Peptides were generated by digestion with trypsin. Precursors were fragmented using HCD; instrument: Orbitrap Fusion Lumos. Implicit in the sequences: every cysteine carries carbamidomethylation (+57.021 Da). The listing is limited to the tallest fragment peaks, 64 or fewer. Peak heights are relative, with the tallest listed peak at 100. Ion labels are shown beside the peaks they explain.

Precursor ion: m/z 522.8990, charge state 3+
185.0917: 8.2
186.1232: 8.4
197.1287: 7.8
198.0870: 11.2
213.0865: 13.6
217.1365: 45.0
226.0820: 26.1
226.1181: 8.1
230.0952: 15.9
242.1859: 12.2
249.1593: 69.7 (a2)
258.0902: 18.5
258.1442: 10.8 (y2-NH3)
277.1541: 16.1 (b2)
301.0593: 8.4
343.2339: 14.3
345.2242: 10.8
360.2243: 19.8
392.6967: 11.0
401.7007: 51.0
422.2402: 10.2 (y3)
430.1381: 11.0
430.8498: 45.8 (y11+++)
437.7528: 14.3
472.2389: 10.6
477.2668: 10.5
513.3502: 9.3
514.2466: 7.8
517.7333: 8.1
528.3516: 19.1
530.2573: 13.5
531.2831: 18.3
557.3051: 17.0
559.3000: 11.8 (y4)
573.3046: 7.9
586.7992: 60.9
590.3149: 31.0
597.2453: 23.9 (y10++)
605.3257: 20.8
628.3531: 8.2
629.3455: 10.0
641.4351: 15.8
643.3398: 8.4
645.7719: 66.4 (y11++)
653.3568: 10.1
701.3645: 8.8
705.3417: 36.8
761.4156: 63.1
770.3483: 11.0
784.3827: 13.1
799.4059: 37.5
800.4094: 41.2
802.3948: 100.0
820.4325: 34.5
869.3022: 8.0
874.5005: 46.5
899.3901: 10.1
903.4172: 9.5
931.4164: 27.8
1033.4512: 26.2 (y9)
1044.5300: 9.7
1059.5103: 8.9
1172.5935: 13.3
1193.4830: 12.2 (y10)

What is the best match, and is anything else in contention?
LYPCGDCAAHFQK (prob. 99%)
Probably co-isolated: MIGANPDAVR (2+, m/z 522.27): 345.2242 = y3, 557.3051 = y5, 770.3483 = b8, 799.4059 = y8